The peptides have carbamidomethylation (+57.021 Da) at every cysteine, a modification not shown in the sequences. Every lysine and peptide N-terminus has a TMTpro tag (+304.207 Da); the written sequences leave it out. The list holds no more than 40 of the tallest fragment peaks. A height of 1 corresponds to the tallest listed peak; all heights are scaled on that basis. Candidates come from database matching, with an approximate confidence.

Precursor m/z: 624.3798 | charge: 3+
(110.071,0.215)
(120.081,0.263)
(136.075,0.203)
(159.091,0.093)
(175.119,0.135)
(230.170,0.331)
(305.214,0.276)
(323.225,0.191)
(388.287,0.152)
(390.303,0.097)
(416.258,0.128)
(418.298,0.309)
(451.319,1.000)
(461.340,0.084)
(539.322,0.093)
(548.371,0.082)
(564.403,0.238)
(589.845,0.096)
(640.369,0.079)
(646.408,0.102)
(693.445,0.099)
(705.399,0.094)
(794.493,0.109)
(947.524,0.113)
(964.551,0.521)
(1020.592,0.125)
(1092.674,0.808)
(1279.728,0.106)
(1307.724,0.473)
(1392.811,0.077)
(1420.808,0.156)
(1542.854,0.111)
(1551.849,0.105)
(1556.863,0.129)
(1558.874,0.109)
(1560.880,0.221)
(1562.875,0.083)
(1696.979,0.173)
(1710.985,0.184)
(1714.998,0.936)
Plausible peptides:
#1 RNFLELTELK (very strong)
Modified residues: only the fixed ones
Theoretical neutral mass: 1870.1173 Da
Explained intensity: 43%
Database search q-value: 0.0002
Taxon: Mus musculus
Neutral mass: 1870.118 Da
Order taken from the database: R1-E5
Assigned peaks:
ion	m/z
imm. F	120.081
tag ion	305.214
y1+	451.319
b6++	539.322
y2+	564.403
b7++	589.845
y8-NH3++	640.369
y3+	693.445
b3-NH3+	705.399
y4+	794.493
b5-NH3+	947.524
b5+	964.551
a8+	1279.728
b8+	1307.724
y9-H2O+	1392.811
b9+	1420.808

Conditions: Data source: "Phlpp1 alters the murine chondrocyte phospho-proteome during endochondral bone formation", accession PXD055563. Organism: Mus musculus. Conditions of this sample: material: chondrocytes; extract: total protein (unenriched); fraction: 03. Proteolysis was carried out with trypsin. The instrument used was Orbitrap Fusion Lumos.